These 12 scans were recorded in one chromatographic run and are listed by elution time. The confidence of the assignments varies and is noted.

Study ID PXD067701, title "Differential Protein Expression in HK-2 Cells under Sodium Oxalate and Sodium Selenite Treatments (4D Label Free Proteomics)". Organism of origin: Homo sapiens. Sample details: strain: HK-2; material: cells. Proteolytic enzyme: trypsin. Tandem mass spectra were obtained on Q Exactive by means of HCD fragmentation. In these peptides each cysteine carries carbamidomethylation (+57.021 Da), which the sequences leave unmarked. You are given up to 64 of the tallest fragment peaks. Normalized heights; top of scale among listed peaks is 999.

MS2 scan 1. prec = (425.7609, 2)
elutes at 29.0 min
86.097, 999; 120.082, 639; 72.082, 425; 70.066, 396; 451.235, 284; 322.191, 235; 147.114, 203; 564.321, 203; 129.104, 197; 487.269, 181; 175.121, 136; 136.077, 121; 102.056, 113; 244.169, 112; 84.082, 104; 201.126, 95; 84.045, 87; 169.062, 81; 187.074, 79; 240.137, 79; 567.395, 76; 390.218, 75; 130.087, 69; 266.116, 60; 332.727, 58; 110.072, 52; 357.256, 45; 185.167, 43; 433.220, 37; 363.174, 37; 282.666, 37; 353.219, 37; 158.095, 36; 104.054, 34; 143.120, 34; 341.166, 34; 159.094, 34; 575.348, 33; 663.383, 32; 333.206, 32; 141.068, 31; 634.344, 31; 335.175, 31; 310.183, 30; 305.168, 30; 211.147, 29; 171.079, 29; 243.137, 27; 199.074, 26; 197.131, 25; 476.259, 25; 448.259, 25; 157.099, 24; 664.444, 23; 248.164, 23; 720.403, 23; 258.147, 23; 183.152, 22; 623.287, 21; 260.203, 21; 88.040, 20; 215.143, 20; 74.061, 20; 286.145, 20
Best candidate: EGPPLLPK
Confidence: 0.98
Protein: Rab11 family-interacting protein 1 (RAB11FIP1, Q6WKZ4)
Neutral mass: 849.507 Da
Annotated peaks:
| m/z | ion |
|---|---|
| 147.114 | y1 |
| 244.169 | y2 |
| 357.256 | y3 |
| 567.395 | y5 |
| 664.444 | y6 |
| 332.727 | y6^2 |
| 187.074 | b2 |
| 129.104 | y1-H2O |
| 130.087 | y1-NH3 |
| 169.062 | b2-H2O |
| 266.116 | b3-H2O |
| 363.174 | b4-H2O |
| 476.259 | b5-H2O |
| 102.056 | a1 |
| 70.066 | immonium P |
| 84.045 | immonium E-H2O |
| 84.082 | immonium K-NH3 |
| 86.097 | immonium L/I |

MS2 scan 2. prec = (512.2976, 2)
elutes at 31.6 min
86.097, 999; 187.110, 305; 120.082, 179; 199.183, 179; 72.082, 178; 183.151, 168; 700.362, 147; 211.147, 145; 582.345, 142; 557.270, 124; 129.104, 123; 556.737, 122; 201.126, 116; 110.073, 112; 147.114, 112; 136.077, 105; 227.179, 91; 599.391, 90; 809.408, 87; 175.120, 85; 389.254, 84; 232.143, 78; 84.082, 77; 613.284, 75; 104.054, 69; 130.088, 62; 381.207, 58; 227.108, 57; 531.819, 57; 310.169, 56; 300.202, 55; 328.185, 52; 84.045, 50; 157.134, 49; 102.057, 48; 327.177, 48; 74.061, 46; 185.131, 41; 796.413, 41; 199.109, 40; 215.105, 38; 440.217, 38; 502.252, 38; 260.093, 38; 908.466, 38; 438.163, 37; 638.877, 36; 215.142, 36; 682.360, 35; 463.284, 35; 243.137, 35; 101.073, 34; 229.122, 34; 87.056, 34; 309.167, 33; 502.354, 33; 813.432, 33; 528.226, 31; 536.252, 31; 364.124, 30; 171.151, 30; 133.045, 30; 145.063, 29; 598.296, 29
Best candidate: LPLPTPEEK
Confidence: 0.55
Alternative assignments: anything else [0.45]
Neutral mass: 1022.581 Da
Annotated peaks:
| m/z | ion |
|---|---|
| 147.114 | y1 |
| 502.252 | y4 |
| 700.362 | y6 |
| 813.432 | y7 |
| 211.147 | b2 |
| 129.104 | y1-H2O |
| 130.088 | y1-NH3 |
| 682.360 | y6-H2O |
| 796.413 | y7-NH3 |
| 183.151 | a2 |
| 74.061 | immonium T |
| 84.045 | immonium E-H2O |
| 84.082 | immonium K-NH3 |
| 86.097 | immonium L/I |
| 102.057 | immonium E |

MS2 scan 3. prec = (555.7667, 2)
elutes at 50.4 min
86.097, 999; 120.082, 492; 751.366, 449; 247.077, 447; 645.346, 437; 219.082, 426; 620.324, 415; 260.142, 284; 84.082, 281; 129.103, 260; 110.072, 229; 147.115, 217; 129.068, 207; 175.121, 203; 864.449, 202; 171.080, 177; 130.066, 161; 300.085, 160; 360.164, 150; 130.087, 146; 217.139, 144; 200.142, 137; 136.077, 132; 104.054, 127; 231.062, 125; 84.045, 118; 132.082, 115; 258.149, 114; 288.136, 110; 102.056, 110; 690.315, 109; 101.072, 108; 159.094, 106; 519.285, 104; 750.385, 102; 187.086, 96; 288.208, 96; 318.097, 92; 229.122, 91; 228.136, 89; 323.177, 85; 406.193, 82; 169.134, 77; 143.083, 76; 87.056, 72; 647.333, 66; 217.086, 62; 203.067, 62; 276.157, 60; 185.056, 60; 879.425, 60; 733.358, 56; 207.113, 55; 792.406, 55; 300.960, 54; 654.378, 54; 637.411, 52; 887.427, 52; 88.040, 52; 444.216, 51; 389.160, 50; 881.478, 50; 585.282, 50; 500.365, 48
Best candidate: DMLMTICAR
Confidence: 0.99
Protein: Talin-1 (TLN1, Q9Y490)
Neutral mass: 1109.519 Da
Annotated peaks:
| m/z | ion |
|---|---|
| 175.121 | y1 |
| 406.193 | y3 |
| 519.285 | y4 |
| 260.142 | y4^2 |
| 620.324 | y5 |
| 751.366 | y6 |
| 864.449 | y7 |
| 247.077 | b2 |
| 360.164 | b3 |
| 389.160 | y3-NH3 |
| 733.358 | y6-H2O |
| 88.040 | a1 |
| 219.082 | a2 |
| 86.097 | immonium L/I |
| 104.054 | immonium M |

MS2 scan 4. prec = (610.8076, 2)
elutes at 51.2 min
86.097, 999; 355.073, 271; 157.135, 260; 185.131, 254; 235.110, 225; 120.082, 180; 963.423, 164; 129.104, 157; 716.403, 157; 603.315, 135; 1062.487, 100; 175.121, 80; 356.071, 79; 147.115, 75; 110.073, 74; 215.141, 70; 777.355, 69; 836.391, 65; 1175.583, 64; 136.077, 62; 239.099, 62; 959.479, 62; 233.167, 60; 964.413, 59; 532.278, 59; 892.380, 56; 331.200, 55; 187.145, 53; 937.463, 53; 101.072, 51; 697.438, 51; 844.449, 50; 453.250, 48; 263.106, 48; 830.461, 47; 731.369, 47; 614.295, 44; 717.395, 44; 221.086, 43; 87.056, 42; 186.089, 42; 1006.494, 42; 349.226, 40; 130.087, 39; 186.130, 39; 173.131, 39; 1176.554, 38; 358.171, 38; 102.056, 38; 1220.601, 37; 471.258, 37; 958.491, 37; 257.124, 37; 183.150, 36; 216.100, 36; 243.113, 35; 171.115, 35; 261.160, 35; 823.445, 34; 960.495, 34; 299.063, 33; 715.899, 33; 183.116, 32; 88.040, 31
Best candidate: DFNQLAELDR
Confidence: 0.90
Protein: Spectrin alpha chain, non-erythrocytic 1 (SPTAN1, Q13813)
Neutral mass: 1219.601 Da
Annotated peaks:
| m/z | ion |
|---|---|
| 175.121 | y1 |
| 532.278 | y4 |
| 603.315 | y5 |
| 716.403 | y6 |
| 844.449 | y7 |
| 958.491 | y8 |
| 263.106 | b2 |
| 88.040 | a1 |
| 235.110 | a2 |
| 1220.601 | precursor |
| 86.097 | immonium L/I |
| 87.056 | immonium N |
| 101.072 | immonium Q |
| 102.056 | immonium E |
| 120.082 | immonium F |

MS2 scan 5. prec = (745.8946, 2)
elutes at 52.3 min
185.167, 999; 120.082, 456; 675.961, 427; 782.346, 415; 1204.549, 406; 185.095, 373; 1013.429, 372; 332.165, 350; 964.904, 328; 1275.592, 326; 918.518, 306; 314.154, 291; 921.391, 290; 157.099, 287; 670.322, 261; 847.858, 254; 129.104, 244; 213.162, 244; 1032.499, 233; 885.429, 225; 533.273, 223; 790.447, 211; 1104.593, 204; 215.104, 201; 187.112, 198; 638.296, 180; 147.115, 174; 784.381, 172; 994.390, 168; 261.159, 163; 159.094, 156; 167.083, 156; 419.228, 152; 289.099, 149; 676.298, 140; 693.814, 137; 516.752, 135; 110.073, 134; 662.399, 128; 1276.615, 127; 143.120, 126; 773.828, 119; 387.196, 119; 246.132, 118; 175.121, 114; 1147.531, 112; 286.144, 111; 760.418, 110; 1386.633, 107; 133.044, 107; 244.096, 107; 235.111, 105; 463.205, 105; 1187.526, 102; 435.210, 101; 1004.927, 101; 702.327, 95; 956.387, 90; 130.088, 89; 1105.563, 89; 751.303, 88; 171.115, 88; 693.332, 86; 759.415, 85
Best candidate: DVATWQQSSLSLR
Confidence: 0.90
Protein: Nucleolar protein 14 (NOP14, P78316)
Neutral mass: 1489.775 Da
Annotated peaks:
| m/z | ion |
|---|---|
| 175.121 | y1 |
| 662.399 | y6 |
| 790.447 | y7 |
| 918.518 | y8 |
| 1104.593 | y9 |
| 215.104 | b2 |
| 286.144 | b3 |
| 387.196 | b4 |
| 187.112 | a2 |
| 159.094 | immonium W |

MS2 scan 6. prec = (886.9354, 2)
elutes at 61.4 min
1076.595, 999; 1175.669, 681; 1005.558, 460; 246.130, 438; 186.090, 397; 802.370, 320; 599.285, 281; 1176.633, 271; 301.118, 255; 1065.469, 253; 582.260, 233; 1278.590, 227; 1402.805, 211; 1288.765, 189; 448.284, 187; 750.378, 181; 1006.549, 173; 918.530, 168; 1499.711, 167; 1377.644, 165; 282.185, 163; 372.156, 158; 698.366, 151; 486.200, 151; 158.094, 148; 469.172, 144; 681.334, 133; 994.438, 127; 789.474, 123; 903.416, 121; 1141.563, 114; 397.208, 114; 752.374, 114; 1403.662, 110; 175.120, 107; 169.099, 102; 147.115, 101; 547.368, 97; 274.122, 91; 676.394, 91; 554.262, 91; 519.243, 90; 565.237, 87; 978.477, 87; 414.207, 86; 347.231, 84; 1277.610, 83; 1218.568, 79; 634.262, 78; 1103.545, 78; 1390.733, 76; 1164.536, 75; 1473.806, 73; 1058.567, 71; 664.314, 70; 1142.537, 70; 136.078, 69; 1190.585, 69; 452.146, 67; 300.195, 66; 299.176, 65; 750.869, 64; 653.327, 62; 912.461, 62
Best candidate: CIPALDSLTPAN(deam)EDQK
Confidence: 0.60
Alternative assignments: anything else [0.40]
Neutral mass: 1771.856 Da
Annotated peaks:
| m/z | ion |
|---|---|
| 147.115 | y1 |
| 519.243 | y4 |
| 634.262 | y5 |
| 802.370 | y7 |
| 903.416 | y8 |
| 1103.545 | y10 |
| 1218.568 | y11 |
| 1499.711 | y14 |
| 750.378 | y14^2 |
| 274.122 | b2 |
| 246.130 | a2 |

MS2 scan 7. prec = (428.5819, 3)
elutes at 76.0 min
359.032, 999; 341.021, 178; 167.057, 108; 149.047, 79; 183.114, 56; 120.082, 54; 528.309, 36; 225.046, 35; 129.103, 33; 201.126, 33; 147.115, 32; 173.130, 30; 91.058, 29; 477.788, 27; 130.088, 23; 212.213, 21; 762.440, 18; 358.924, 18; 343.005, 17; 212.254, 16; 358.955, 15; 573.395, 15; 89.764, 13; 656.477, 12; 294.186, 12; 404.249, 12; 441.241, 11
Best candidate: EVTFRPLFFK
Confidence: 0.90
Protein: HEAT repeat-containing protein 1 (HEATR1, Q9H583)
Neutral mass: 1282.724 Da
Annotated peaks:
| m/z | ion |
|---|---|
| 147.115 | y1 |
| 294.186 | y2 |
| 441.241 | y3 |
| 404.249 | y6^2 |
| 477.788 | y7^2 |
| 528.309 | y8^2 |
| 129.103 | y1-H2O |
| 130.088 | y1-NH3 |
| 201.126 | a2 |
| 120.082 | immonium F |

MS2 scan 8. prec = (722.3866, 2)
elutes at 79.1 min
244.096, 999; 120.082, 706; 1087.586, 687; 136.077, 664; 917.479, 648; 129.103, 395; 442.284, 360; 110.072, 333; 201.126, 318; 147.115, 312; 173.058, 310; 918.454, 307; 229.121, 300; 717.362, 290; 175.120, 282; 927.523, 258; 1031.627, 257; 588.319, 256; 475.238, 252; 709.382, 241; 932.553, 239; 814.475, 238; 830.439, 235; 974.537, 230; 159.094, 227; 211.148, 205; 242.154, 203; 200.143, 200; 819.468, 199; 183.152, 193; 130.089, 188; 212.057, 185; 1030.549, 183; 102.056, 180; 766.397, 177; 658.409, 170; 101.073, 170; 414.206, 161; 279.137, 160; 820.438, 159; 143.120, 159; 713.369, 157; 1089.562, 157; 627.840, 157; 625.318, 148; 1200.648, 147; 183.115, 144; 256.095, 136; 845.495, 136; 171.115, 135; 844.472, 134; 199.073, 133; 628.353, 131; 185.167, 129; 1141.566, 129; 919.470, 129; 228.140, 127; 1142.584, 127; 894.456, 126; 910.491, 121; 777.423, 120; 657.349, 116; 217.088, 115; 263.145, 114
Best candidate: DGALGLSLEIGENR
Confidence: 0.99
Protein: PIH1 domain-containing protein 1 (PIH1D1, Q9NWS0)
Neutral mass: 1442.759 Da
Annotated peaks:
| m/z | ion |
|---|---|
| 175.120 | y1 |
| 475.238 | y4 |
| 588.319 | y5 |
| 717.362 | y6 |
| 830.439 | y7 |
| 917.479 | y8 |
| 1030.549 | y9 |
| 1087.586 | y10 |
| 1200.648 | y11 |
| 173.058 | b2 |
| 244.096 | b3 |
| 414.206 | b5 |
| 627.840 | y12-NH3^2 |
| 709.382 | b8-H2O |
| 713.369 | precursor-H2O^2 |
| 242.154 | internal-GAL |
| 102.056 | immonium E |

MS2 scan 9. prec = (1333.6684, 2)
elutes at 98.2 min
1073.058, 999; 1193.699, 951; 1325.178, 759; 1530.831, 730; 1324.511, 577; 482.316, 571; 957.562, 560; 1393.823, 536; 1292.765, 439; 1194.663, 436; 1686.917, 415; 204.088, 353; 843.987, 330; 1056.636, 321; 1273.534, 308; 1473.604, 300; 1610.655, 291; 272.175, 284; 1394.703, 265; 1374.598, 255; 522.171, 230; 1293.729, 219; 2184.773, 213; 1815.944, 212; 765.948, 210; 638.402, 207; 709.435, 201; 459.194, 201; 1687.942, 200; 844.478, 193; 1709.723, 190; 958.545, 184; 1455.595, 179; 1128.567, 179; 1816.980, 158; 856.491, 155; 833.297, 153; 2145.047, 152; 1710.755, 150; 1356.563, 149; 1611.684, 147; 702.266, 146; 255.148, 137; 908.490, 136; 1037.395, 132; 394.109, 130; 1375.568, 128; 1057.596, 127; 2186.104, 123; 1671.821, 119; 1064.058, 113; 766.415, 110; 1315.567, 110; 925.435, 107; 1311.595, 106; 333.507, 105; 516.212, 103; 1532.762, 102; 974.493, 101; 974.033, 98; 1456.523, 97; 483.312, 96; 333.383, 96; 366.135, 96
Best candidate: CSYQ(-nh3)PTMEGVHTVHVTFAGVPIPR
Confidence: 0.55
Alternative assignments: anything else [0.45]
Neutral mass: 2665.322 Da
Annotated peaks:
| m/z | ion |
|---|---|
| 272.175 | y2 |
| 482.316 | y4 |
| 638.402 | y6 |
| 709.435 | y7 |
| 856.491 | y8 |
| 957.562 | y9 |
| 1056.636 | y10 |
| 1193.699 | y11 |
| 1292.765 | y12 |
| 1530.831 | y14 |
| 1686.917 | y16 |
| 843.987 | y16^2 |
| 908.490 | y17^2 |
| 974.033 | y18^2 |
| 1073.058 | y20^2 |
| 1128.567 | y21^2 |
| 522.171 | b4 |
| 1473.604 | b13 |
| 1610.655 | b14 |
| 1709.723 | b15 |
| 255.148 | y2-NH3 |
| 1064.058 | y20-H2O^2 |
| 702.266 | b6-H2O |
| 833.297 | b7-H2O |
| 1455.595 | b13-H2O |
| 459.194 | internal-PTME |
| 516.212 | internal-PTMEG |

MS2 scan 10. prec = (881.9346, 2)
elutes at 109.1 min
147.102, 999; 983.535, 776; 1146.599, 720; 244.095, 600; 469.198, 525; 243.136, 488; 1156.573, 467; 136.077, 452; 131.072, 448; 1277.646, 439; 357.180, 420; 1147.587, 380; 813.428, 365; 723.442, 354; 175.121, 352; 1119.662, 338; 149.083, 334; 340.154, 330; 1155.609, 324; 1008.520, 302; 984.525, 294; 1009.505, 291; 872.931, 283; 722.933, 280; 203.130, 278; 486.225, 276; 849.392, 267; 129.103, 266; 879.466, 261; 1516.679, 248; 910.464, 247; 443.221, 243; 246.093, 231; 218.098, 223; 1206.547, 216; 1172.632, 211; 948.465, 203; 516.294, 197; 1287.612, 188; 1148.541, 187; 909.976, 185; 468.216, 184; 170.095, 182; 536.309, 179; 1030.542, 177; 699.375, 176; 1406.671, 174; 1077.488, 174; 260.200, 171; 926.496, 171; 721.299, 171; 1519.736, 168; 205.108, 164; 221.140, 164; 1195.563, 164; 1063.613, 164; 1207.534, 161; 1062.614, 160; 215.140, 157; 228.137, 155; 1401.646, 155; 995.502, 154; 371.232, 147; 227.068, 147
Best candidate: QDLEMYGINYFEIK
Confidence: 0.99
Protein: Ezrin (EZR, P15311)
Neutral mass: 1761.855 Da
Annotated peaks:
| m/z | ion |
|---|---|
| 260.200 | y2 |
| 536.309 | y4 |
| 699.375 | y5 |
| 813.428 | y6 |
| 926.496 | y7 |
| 983.535 | y8 |
| 1146.599 | y9 |
| 1277.646 | y10 |
| 1406.671 | y11 |
| 1519.736 | y12 |
| 244.095 | b2 |
| 357.180 | b3 |
| 486.225 | b4 |
| 129.103 | y1-H2O |
| 371.232 | y3-H2O |
| 227.068 | b2-NH3 |
| 340.154 | b3-NH3 |
| 468.216 | b4-H2O |
| 469.198 | b4-NH3 |
| 872.931 | precursor-H2O^2 |
| 136.077 | immonium Y |

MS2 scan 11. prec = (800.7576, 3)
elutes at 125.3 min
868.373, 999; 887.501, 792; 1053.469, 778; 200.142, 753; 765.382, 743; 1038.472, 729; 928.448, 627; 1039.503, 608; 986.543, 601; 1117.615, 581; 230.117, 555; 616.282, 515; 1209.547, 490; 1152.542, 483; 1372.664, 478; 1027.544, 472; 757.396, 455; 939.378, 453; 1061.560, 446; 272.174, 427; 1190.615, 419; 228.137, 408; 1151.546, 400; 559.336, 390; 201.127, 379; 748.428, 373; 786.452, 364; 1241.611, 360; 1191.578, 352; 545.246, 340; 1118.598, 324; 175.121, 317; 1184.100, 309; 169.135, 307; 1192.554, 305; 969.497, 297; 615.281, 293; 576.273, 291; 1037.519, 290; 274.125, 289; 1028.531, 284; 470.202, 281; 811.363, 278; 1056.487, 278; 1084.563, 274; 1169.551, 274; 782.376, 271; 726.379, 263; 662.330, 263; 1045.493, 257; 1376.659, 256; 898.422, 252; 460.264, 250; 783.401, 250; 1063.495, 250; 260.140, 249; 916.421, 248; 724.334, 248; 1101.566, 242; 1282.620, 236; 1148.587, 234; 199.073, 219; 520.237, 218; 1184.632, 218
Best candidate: MVWHENTASIIMVTNLVEVGR with an M+1 precursor
Confidence: 0.90
Protein: Receptor-type tyrosine-protein phosphatase mu (PTPRM, P28827)
Neutral mass: 2399.251 Da (M+1 peak)
Annotated peaks:
| m/z | ion |
|---|---|
| 175.121 | y1 |
| 460.264 | y4 |
| 786.452 | y7 |
| 887.501 | y8 |
| 1117.615 | y10 |
| 1169.551 | b10 |
| 1282.620 | b11 |
| 1084.563 | b19^2 |
| 1038.472 | b9-H2O |
| 1151.546 | b10-H2O |
| 1152.542 | b10-NH3 |
| 576.273 | b10-H2O^2 |

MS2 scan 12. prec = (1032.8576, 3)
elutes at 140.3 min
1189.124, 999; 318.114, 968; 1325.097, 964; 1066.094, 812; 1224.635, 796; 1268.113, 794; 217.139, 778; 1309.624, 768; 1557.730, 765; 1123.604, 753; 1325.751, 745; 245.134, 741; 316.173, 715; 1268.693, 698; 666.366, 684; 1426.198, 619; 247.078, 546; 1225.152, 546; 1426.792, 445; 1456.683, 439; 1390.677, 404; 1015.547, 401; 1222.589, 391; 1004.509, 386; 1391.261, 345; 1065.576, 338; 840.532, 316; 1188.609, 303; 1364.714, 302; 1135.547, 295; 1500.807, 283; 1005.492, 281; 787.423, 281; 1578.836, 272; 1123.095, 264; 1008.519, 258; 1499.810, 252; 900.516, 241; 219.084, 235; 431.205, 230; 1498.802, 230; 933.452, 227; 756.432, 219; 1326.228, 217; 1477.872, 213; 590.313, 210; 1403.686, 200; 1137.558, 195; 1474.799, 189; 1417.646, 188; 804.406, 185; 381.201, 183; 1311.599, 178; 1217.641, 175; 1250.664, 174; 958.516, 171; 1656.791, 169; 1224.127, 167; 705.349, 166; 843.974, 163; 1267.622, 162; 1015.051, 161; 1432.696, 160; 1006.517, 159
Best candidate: IMAMN(deam)SAMDTTELLGGFEQVDLIRPWR with an M+1 precursor
Confidence: 0.85
Alternative assignments: anything else [0.15]
Protein: Midasin (MDN1, Q9NU22)
Neutral mass: 3095.551 Da (M+1 peak)
Annotated peaks:
| m/z | ion |
|---|---|
| 840.532 | y6 |
| 1015.051 | y17^2 |
| 1065.576 | y18^2 |
| 1123.095 | y19^2 |
| 1188.609 | y20^2 |
| 1224.127 | y21^2 |
| 1390.677 | y24^2 |
| 1426.198 | y25^2 |
| 245.134 | b2 |
| 316.173 | b3 |
| 1498.802 | y12-NH3 |
| 217.139 | a2 |
| 318.114 | internal-AMN(deam) |
| 1015.547 | y17^2 iso1 |
| 1123.604 | y19^2 iso1 |
| 1224.635 | y21^2 iso1 |
| 1499.810 | y12-NH3 iso1 |
| 1500.807 | y12-NH3 iso2 |